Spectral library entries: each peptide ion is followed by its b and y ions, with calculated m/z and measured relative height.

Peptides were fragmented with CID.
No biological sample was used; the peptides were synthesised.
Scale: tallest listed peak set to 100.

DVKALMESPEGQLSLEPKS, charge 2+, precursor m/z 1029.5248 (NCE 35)
331.198	8	y3
343.198	1	b3
414.235	4	b4
460.240	4	y4
479.764	1	y9(2+)
486.247	2	b9(2+)
527.319	7	b5
544.285	2	y10(2+)
573.324	11	y5
579.279	2	b11(2+)
636.328	2	y12(2+)
643.308	2	b12(2+)
658.359	9	b6
660.356	14	y6
699.850	3	b13(2+)
743.366	4	b14(2+)
766.369	5	y14(2+)
773.440	10	y7
787.402	13	b7
799.908	10	b15(2+)
858.430	4	y16(2+)
864.430	5	b16(2+)
874.434	18	b8
901.499	6	y8
912.956	13	b17(2+)
922.477	20	y17(2+)
958.520	21	y9
972.011	100	y18(2+)
977.004	56	b18(2+)
1087.563	4	y10
1100.529	7	b10
1157.551	3	b11
1184.616	45	y11
1271.648	36	y12
1285.609	6	b12
1398.693	11	b13
1400.690	22	y13
1485.725	5	b14
1531.731	19	y14
1598.809	11	b15
1644.815	8	y15
1715.852	6	y16
1727.852	36	b16
1824.905	1	b17

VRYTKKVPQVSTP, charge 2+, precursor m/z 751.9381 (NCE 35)
217.118	1	y2
256.177	1	b2
304.150	1	y3
388.742	1	b6(2+)
403.219	1	y4
419.240	1	b3
428.250	1	y8(2+)
438.277	1	b7(2+)
486.803	1	b8(2+)
492.298	1	y9(2+)
520.288	1	b4
531.277	1	y5
542.822	1	y10(2+)
550.832	4	b9(2+)
600.367	22	b10(2+)
624.353	1	y11(2+)
628.330	12	y6
643.883	12	b11(2+)
648.383	6	b5
694.406	100	b12(2+)
727.398	4	y7
776.478	7	b6
855.493	2	y8
875.546	33	b7
972.599	1	b8
983.588	1	y9
1084.636	1	y10
1100.657	2	b9
1199.726	2	b10
1247.699	2	y11
1286.758	1	b11
1387.806	1	b12

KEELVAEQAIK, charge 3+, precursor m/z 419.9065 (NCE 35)
147.113	13	y1
166.121	1	y3(2+)
194.097	1	b3(2+)
230.150	1	y4(2+)
250.639	1	b4(2+)
258.145	1	b2
260.197	11	y2
294.671	5	y5(2+)
300.174	31	b5(2+)
330.190	85	y6(2+)
331.234	11	y3
335.692	26	b6(2+)
379.724	9	y7(2+)
387.187	3	b3
400.213	13	b7(2+)
436.266	1	y8(2+)
459.293	15	y4
464.243	5	b8(2+)
500.271	100	b4
556.303	43	b10(2+)
565.309	1	y10(2+)
588.335	30	y5
599.340	60	b5
659.372	77	y6
670.377	7	b6
758.441	1	y7
799.420	1	b7
871.525	1	y8
927.478	1	b8
998.515	3	b9
1000.567	1	y9

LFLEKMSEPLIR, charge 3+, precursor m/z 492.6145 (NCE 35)
175.119	1	y1
201.147	1	y3(2+)
249.674	8	y4(2+)
261.160	16	b2
288.203	1	y2
314.195	1	y5(2+)
316.194	1	b5(2+)
357.711	1	y6(2+)
374.244	2	b3
381.715	1	b6(2+)
401.287	2	y3
423.231	1	y7(2+)
425.231	2	b7(2+)
487.279	2	y8(2+)
489.752	1	b8(2+)
498.340	10	y4
503.286	2	b4
551.800	8	y9(2+)
594.820	1	b10(2+)
608.342	100	y10(2+)
627.382	1	y5
631.381	1	b5
681.876	12	y11(2+)
714.414	1	y6
762.422	1	b6
845.455	1	y7
849.454	1	b7
978.496	3	b8
1188.633	1	b10
1215.677	1	y10

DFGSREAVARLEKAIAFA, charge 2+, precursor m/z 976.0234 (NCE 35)
308.160	1	y3
320.124	1	b3
407.156	1	b4
421.245	1	y4
467.225	1	b9(2+)
492.282	1	y5
545.275	1	b10(2+)
545.324	1	y10(2+)
563.257	1	b5
594.859	1	y11(2+)
601.817	1	b11(2+)
620.377	3	y6
630.377	1	y12(2+)
666.339	3	b12(2+)
692.300	2	b6
730.386	4	b13(2+)
749.419	1	y7
763.337	1	b7
765.905	3	b14(2+)
816.465	1	y15(2+)
822.447	4	b15(2+)
844.976	4	y16(2+)
857.965	4	b16(2+)
862.405	2	b8
862.503	2	y8
918.510	100	y17(2+)
931.500	13	b17(2+)
933.442	2	b9
1018.604	1	y9
1089.544	2	b10
1089.641	2	y10
1188.710	1	y11
1202.628	1	b11
1259.747	4	y12
1331.670	3	b12
1388.790	3	y13
1459.765	1	b13
1530.802	1	b14
1544.891	1	y14
1631.923	1	y15
1643.886	1	b15
1688.944	1	y16
1714.923	1	b16